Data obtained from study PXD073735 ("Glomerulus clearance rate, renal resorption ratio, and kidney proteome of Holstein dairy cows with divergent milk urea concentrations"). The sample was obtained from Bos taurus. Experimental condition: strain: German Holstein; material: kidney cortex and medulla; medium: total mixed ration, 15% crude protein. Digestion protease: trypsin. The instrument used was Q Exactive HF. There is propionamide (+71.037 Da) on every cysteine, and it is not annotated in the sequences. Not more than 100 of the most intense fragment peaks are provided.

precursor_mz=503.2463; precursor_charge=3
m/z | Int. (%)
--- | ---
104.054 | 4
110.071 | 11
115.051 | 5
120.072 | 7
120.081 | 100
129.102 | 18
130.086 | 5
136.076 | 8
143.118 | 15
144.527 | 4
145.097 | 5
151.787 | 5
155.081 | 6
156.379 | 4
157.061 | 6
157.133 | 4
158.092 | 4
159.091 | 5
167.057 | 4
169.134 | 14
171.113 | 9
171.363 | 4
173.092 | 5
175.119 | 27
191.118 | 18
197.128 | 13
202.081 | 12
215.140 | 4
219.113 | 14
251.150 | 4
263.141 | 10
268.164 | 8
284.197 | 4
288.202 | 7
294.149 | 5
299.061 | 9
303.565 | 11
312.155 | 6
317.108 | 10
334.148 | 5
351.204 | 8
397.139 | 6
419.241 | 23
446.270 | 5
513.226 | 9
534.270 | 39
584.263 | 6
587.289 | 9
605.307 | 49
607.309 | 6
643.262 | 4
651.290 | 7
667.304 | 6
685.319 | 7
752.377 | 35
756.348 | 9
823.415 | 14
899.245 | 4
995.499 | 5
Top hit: SNDPVATAFADMLR 99%
Matched intensity: 74%; Cleavages seen: 11 of 13; Residues the ladder does not order: S1-N2, P4-V5
Labelled peaks:
* 104.054 = imm M
* 120.081 = imm F
* 143.118 = internal VA-CO
* 145.097 = internal AT-CO
* 155.081 = internal AT-H2O
* 158.092 = y1-NH3
* 169.134 = internal PV-CO
* 171.113 = internal VA
* 173.092 = internal AT
* 175.119 = y1
* 191.118 = internal AF-CO
* 197.128 = internal PV
* 202.081 = b2
* 219.113 = internal AF
* 268.164 = internal PVA
* 288.202 = y2
* 294.149 = y5-H2O++
* 312.155 = internal DPV
* 317.108 = b3
* 397.139 = b4-NH3
* 419.241 = y3
* 513.226 = b5
* 534.270 = y4
* 584.263 = b6
* 587.289 = y5-H2O
* 605.307 = y5
* 667.304 = b7-H2O
* 685.319 = b7
* 752.377 = y6
* 756.348 = b8
* 823.415 = y7
* 995.499 = y9